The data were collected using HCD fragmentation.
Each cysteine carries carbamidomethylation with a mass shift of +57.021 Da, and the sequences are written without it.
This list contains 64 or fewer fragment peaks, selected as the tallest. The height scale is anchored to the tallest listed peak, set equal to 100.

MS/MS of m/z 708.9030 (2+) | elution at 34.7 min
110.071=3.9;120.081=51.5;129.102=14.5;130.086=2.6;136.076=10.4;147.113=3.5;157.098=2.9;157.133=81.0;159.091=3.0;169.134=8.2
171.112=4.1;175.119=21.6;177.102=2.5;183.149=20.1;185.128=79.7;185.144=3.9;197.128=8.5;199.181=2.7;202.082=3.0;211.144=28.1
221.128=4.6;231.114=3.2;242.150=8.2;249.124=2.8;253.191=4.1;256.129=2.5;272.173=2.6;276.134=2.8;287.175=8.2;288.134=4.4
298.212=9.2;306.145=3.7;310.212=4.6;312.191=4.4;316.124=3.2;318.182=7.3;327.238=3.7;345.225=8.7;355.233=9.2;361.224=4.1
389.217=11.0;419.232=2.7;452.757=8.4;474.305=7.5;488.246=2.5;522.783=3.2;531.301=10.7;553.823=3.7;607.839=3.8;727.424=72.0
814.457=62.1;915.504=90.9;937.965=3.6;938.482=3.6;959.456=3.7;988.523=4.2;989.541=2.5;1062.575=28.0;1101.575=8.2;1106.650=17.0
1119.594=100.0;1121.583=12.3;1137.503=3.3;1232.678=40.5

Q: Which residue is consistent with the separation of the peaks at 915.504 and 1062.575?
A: The gap is 147.071, which matches phenylalanine (F), residue mass 147.068.

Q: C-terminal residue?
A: Arginine, R.

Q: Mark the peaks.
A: y1 +R 175.12; y3 +AV 345.23; y4 +W 531.30; y6 +PV 727.42; y7 +S 814.46; y8 +T 915.50; y9 +F 1062.58; y10 +G 1119.59; y11 +L 1232.68; b2 +AI 185.13; b3 +L 298.21; b4 +G 355.23; y9-H2O^2 522.78; y10-H2O 1101.58; y11-H2O^2 607.84; a2 157.13; a4 327.24; int. PV-CO 169.13; int. LG 171.11; int. PV 197.13; int. FT-CO 221.13; int. FT-H2O 231.11; int. FT 249.12; int. GFT-H2O 288.13; int. GFT 306.15; int. LGF 318.18; F immonium 120.08; W immonium 159.09

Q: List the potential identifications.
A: {"AILGFTSPVWAVR": "99%"}

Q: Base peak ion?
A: m/z 1119.594: y10, the last 10 residues (GFTSPVWAVR), charge 1+.

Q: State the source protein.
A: tRNA (32-2'-O)-methyltransferase regulator THADA (THADA, Q6YHU6), residues 1238 to 1250.

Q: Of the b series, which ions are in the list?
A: b2, b3 and b4.

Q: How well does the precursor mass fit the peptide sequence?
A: The calculated m/z equals 708.9035; accordingly, the error equals -0.8 ppm.